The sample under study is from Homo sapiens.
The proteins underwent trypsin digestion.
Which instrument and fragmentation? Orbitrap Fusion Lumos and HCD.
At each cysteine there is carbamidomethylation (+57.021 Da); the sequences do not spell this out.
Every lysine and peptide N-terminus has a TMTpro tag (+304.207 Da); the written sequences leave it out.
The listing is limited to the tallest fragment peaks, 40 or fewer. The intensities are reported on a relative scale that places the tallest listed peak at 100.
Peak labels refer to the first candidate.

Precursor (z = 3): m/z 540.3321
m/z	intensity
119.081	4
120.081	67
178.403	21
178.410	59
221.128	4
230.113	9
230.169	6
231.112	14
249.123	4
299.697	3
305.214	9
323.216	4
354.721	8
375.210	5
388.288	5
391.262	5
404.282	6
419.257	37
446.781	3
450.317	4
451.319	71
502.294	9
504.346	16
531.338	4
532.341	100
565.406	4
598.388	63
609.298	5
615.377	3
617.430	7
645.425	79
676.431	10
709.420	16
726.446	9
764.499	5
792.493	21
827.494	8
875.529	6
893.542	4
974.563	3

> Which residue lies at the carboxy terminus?
K = lysine.

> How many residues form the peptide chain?
Number of residues: 8.

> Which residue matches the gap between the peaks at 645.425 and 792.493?
That is a gap of 147.068, so it matches phenylalanine (F) (residue mass 147.068).

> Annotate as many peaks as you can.
y1+ 451.319 | y2+ 598.388 | y2++ 299.697 | y3+ 726.446 | y4+ 827.494 | y5+ 974.563 | b1+ 419.257 | b2+ 532.341 | b3+ 645.425 | b4+ 792.493 | b5+ 893.542 | y3-NH3+ 709.420 | b5-H2O+ 875.529 | a1+ 391.262 | a2+ 504.346 | a3+ 617.430 | a4+ 764.499 | FT-CO internal 221.128 | TQ internal 230.113 | FT-H2O internal 231.112 | FT internal 249.123 | imm. F 120.081 | tag ion 305.214

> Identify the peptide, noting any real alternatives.
NILFTQFK (99%)

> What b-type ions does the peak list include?
b1, b2, b3, b4 and b5.

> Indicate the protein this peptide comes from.
Nuclear pore complex protein Nup93 (NUP93, Q8N1F7), residues 754 to 761.